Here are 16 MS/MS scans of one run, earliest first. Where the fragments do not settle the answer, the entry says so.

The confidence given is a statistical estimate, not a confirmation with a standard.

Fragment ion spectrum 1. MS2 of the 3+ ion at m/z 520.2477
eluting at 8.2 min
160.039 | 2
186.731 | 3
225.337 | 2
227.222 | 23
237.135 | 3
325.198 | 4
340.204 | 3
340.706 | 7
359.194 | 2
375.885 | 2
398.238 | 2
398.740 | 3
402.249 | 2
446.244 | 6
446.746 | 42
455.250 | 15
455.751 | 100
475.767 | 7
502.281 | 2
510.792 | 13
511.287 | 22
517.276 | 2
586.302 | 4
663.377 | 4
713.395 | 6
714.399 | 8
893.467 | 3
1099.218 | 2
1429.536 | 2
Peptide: unassigned

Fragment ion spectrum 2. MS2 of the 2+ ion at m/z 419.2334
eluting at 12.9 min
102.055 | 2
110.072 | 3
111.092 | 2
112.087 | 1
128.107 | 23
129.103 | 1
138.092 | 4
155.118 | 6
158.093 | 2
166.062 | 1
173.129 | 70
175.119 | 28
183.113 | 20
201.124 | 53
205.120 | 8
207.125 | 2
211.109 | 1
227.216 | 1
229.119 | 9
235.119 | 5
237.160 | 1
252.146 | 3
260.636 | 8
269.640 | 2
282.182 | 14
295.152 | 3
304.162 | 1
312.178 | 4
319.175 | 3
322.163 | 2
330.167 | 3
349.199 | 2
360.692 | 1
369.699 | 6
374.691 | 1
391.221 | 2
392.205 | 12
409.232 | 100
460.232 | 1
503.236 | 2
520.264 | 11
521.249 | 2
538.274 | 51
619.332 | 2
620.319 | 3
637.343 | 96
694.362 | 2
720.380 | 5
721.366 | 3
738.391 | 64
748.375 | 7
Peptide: VTVEPHR, probability 0.98
Monoisotopic mass: 836.4505 Da | Precursor mass error: +2.1 ppm
Assignments:
175.119,y1 +R
312.178,y2 +H
409.232,y3 +P
538.274,y4 +E
269.640,y4++
637.343,y5 +V
319.175,y5++
738.391,y6 +T
369.699,y6++
201.124,b2 +VT
158.093,y1-NH3
295.152,y2-NH3
391.221,y3-H2O
392.205,y3-NH3
520.264,y4-H2O
521.249,y4-NH3
260.636,y4-H2O++
619.332,y5-H2O
620.319,y5-NH3
720.380,y6-H2O
721.366,y6-NH3
360.692,y6-H2O++
183.113,b2-H2O
282.182,b3-H2O
173.129,a2
207.125,internal-PH-CO
211.109,internal-VE-H2O
229.119,internal-VE
235.119,internal-PH
330.167,internal-TVE
102.055,Imm-E
110.072,Imm-H
112.087,Imm-R-NH3

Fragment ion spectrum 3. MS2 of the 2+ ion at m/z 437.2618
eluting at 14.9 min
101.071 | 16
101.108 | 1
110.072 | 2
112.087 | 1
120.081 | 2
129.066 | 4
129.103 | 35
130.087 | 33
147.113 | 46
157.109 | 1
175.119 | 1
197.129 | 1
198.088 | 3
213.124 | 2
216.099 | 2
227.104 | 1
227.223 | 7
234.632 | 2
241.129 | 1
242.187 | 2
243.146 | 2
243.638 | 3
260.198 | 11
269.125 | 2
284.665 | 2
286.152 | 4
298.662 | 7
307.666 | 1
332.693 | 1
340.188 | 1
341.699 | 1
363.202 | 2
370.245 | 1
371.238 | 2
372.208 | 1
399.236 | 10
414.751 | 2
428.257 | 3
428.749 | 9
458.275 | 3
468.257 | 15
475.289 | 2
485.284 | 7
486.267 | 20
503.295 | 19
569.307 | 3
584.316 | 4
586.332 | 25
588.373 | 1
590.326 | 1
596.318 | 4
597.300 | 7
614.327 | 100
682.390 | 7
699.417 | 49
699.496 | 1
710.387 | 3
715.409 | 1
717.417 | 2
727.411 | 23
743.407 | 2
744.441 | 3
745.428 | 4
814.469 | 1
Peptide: RELSQIK, probability 0.90
Monoisotopic mass: 872.5080 Da | Precursor mass error: +1.2 ppm
Assignments:
147.113,y1 +K
260.198,y2 +I
475.289,y4 +SQ
588.373,y5 +L
717.417,y6 +E
286.152,b2 +RE
399.236,b3 +L
486.267,b4 +S
243.638,b4++
614.327,b5 +Q
307.666,b5++
727.411,b6 +I
129.103,y1-H2O
130.087,y1-NH3
242.187,y2-H2O
370.245,y3-H2O
269.125,b2-NH3
468.257,b4-H2O
234.632,b4-H2O++
596.318,b5-H2O
597.300,b5-NH3
298.662,b5-H2O++
710.387,b6-NH3
371.238,a3
458.275,a4
586.332,a5
699.417,a6
428.257,precursor-H2O++
428.749,precursor-NH3++
198.088,internal-SQ-H2O
216.099,internal-SQ
101.071,Imm-Q
101.108,Imm-K
112.087,Imm-R-NH3

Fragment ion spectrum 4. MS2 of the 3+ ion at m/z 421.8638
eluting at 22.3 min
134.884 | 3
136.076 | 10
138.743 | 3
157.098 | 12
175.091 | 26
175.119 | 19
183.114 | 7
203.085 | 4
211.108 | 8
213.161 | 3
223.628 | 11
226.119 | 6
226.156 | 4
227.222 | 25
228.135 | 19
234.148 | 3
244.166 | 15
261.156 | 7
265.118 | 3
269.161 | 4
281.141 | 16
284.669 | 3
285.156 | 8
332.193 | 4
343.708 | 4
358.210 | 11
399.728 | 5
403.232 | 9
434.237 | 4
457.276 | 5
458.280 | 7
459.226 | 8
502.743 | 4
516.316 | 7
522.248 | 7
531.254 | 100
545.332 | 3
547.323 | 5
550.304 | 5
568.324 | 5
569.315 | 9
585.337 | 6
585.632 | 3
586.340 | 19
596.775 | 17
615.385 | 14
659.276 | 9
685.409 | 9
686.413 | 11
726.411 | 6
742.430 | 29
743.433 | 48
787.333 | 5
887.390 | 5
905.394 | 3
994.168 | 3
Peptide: AMGSLQDDRDR, probability 0.99
Monoisotopic mass: 1262.5673 Da | Precursor mass error: +1.8 ppm
Assignments:
175.119,y1 +R
223.628,y3++ +RD
281.141,y4++ +D
459.226,y7++ +LQD
502.743,y8++ +S
531.254,y9++ +G
596.775,y10++ +M
203.085,b2 +AM
659.276,y5-NH3
787.333,y6-NH3
522.248,y9-H2O++
175.091,a2

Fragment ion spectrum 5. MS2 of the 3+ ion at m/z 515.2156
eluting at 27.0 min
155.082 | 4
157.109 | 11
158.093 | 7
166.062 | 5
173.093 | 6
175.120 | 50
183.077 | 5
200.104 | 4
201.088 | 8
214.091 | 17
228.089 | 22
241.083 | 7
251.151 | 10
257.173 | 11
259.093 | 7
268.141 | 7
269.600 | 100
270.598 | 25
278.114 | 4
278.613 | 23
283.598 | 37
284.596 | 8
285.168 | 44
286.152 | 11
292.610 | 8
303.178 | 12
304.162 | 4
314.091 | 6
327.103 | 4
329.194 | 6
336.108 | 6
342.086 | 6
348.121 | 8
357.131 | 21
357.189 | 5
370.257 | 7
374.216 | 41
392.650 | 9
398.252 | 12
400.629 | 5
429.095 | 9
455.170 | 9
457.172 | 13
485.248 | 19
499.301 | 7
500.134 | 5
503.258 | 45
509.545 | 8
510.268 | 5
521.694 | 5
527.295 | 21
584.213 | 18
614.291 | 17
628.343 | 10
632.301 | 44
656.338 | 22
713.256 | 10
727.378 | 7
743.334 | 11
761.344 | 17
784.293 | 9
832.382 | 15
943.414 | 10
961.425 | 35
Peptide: unidentified

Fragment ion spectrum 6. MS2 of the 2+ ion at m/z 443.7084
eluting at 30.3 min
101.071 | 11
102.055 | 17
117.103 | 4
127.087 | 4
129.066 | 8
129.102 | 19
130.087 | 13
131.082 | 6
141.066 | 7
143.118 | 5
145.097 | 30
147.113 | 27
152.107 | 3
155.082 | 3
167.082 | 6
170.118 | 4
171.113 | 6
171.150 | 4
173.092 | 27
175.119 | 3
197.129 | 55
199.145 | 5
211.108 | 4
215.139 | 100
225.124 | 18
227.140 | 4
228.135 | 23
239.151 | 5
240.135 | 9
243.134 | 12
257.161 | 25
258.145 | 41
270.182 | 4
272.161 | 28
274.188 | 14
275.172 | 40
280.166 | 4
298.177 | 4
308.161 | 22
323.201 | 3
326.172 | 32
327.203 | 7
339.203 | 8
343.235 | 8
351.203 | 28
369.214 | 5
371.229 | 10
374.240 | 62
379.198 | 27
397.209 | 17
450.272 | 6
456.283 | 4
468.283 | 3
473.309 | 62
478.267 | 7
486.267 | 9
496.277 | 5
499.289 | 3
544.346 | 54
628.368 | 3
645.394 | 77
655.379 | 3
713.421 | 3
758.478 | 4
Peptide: not identified
Seems to contain ions of: ELTAVVQK (2+, m/z 444.26): y1 147.113, b2 243.134, y2 275.172, y3 374.240, y4 473.309, y5 544.346, y6 645.394, y7 758.478

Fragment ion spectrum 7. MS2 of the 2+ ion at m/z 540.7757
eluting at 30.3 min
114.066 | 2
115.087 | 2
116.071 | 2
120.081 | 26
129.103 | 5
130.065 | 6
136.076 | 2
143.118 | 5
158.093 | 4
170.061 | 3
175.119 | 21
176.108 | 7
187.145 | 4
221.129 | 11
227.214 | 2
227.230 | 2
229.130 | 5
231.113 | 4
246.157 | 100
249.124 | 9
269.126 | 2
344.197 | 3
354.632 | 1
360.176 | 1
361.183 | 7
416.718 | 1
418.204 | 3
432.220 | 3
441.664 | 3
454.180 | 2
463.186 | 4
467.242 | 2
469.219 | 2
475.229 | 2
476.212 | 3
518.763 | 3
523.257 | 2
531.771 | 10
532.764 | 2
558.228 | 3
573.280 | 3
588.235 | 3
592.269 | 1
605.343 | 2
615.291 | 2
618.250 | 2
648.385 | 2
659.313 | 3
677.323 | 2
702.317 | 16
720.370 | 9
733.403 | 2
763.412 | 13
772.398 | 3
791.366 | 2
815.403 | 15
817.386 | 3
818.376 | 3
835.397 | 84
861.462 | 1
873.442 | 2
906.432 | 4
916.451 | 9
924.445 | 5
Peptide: no reliable match

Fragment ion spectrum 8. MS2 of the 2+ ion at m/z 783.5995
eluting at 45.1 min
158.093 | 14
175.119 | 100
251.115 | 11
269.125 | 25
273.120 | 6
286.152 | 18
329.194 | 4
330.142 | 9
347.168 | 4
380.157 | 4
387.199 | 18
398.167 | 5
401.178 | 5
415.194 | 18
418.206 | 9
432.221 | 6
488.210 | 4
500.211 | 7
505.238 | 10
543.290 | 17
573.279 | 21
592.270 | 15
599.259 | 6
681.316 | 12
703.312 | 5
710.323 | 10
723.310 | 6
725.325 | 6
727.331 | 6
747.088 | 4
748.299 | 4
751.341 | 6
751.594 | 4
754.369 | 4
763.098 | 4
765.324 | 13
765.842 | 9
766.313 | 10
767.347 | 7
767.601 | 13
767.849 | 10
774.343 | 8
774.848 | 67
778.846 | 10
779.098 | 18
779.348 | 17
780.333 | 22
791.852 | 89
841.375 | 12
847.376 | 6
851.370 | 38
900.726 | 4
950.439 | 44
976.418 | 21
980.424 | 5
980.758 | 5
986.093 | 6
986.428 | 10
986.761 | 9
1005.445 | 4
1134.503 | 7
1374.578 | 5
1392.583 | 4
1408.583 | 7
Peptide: not identified

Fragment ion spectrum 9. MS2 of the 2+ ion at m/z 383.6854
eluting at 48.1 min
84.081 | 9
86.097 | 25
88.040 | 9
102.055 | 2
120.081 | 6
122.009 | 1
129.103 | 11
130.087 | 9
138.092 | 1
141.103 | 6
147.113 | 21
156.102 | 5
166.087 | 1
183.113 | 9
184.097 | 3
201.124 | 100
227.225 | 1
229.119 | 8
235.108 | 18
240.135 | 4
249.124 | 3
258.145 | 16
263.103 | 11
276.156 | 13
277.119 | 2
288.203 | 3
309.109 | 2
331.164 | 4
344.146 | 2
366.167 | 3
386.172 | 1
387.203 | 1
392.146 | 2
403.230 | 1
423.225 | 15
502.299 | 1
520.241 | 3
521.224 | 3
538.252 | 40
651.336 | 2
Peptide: unassigned

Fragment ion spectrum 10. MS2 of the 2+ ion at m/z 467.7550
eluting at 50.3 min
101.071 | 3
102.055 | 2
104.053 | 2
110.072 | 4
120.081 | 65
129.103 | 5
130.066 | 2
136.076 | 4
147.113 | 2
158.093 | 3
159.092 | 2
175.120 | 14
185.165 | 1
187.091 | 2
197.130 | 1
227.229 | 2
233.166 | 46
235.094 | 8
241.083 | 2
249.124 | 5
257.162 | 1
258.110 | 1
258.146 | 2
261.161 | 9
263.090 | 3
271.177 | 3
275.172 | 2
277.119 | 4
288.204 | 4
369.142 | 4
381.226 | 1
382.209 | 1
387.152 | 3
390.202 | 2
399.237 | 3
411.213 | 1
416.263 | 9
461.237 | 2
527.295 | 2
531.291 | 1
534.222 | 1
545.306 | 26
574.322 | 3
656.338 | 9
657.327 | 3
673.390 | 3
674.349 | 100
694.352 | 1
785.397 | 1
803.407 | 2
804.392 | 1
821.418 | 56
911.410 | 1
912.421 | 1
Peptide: LFEEQIR, probability 0.95
Monoisotopic mass: 933.4920 Da | Precursor mass error: +3.7 ppm
Assignments:
175.120,y1 +R
288.204,y2 +I
416.263,y3 +Q
545.306,y4 +E
674.349,y5 +E
821.418,y6 +F
411.213,y6++
261.161,b2 +LF
390.202,b3 +E
158.093,y1-NH3
271.177,y2-NH3
399.237,y3-NH3
527.295,y4-H2O
656.338,y5-H2O
657.327,y5-NH3
803.407,y6-H2O
804.392,y6-NH3
233.166,a2
249.124,internal-FE-CO
258.110,internal-EQ
277.119,internal-FE
369.142,internal-EEQ-H2O
387.152,internal-EEQ
534.222,internal-FEEQ
101.071,Imm-Q
102.055,Imm-E
120.081,Imm-F

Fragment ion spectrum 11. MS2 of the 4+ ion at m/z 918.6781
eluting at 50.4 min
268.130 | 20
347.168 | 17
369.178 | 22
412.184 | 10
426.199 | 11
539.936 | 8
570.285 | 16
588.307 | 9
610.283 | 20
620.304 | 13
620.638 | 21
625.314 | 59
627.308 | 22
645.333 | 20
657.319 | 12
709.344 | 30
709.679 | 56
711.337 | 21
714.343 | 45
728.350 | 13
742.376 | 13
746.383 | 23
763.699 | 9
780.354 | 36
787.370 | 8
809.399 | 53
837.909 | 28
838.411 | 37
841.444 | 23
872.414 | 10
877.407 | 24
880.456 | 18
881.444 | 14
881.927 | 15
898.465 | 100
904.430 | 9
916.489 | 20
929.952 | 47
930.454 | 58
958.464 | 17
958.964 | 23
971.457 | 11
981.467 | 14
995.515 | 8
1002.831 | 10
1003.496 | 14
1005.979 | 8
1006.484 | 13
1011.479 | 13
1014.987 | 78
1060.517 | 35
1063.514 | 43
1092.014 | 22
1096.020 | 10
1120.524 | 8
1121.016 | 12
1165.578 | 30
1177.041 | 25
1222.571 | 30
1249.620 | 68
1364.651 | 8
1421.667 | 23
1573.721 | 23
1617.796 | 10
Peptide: no confident match

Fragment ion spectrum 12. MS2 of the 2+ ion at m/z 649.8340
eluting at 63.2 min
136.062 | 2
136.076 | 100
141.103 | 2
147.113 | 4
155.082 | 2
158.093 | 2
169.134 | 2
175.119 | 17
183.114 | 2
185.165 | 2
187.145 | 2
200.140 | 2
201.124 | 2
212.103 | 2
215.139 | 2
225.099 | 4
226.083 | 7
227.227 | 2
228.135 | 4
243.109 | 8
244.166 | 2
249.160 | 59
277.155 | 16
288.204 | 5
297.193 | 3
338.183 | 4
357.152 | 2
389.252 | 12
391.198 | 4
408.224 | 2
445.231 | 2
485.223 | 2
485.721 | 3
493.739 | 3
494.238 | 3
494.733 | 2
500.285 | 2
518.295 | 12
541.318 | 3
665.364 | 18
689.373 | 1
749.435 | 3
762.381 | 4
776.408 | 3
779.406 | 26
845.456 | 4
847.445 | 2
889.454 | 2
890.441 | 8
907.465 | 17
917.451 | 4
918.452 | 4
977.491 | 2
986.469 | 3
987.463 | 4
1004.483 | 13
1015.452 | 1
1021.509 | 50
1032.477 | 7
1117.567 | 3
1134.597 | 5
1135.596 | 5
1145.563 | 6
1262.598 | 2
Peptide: not identified

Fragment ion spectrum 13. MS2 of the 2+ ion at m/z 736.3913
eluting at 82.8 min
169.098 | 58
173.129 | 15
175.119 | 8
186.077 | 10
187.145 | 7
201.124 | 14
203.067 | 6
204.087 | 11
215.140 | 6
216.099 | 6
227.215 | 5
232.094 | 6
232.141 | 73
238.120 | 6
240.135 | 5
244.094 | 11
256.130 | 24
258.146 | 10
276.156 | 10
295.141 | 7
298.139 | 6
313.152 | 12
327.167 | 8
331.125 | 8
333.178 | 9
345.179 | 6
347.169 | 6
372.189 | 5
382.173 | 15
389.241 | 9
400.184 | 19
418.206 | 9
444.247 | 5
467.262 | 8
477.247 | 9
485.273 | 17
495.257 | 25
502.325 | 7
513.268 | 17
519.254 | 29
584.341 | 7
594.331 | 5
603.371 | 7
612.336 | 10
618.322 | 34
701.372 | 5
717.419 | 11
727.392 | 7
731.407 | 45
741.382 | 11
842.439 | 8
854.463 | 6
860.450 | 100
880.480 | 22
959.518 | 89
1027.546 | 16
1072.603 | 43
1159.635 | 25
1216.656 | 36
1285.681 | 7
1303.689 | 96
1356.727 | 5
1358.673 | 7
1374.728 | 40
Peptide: unassigned

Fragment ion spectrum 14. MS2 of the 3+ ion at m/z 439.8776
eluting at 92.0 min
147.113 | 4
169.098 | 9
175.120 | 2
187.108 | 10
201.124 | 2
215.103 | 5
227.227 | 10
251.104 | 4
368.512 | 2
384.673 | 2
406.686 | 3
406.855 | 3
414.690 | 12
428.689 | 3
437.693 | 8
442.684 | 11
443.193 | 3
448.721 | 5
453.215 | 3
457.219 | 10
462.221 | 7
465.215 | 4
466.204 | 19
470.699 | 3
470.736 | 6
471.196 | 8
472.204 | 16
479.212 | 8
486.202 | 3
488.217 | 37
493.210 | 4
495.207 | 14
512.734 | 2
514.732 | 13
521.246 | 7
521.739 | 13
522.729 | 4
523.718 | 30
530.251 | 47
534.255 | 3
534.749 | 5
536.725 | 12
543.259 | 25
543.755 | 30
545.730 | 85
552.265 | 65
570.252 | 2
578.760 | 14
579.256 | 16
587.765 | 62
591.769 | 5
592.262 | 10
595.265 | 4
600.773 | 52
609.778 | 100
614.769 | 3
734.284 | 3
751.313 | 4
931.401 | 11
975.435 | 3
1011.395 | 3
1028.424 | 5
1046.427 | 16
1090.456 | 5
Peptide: unidentified

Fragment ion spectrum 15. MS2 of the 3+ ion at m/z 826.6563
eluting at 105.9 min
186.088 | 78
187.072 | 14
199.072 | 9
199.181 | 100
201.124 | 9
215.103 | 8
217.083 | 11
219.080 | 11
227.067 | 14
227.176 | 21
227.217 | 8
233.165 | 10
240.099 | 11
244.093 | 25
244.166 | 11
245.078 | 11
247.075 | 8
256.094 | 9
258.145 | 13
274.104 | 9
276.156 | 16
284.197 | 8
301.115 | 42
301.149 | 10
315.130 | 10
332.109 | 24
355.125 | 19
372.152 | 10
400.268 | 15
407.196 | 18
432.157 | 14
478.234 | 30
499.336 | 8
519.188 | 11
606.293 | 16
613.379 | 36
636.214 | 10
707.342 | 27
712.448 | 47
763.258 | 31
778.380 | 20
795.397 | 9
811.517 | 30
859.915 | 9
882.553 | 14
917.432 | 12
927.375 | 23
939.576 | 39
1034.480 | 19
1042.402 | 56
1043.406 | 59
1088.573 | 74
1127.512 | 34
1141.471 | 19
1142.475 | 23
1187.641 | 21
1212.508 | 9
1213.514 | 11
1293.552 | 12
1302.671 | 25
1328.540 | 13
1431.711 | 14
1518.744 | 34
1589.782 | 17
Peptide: no confident match

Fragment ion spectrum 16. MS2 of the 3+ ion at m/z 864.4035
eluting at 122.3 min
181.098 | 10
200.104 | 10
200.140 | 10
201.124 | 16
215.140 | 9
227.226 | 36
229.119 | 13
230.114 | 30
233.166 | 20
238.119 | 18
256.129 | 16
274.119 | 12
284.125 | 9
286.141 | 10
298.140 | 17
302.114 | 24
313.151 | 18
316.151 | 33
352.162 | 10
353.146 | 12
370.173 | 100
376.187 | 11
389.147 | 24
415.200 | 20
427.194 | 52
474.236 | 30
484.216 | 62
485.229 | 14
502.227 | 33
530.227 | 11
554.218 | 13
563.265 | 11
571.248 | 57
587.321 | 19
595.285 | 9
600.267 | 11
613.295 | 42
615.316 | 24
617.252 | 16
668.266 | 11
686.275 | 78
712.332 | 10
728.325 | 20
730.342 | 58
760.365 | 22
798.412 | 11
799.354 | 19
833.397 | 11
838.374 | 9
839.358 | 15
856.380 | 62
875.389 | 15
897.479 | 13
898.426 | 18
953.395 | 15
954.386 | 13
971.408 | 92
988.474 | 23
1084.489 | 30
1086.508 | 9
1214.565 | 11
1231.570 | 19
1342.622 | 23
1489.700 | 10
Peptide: unassigned

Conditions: Sample from Danio rerio. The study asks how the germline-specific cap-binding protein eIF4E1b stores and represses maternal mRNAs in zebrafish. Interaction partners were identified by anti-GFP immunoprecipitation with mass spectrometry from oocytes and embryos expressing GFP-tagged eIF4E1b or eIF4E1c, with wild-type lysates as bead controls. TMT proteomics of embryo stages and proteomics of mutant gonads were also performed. Digestion: trypsin. Ion dissociation was performed by HCD.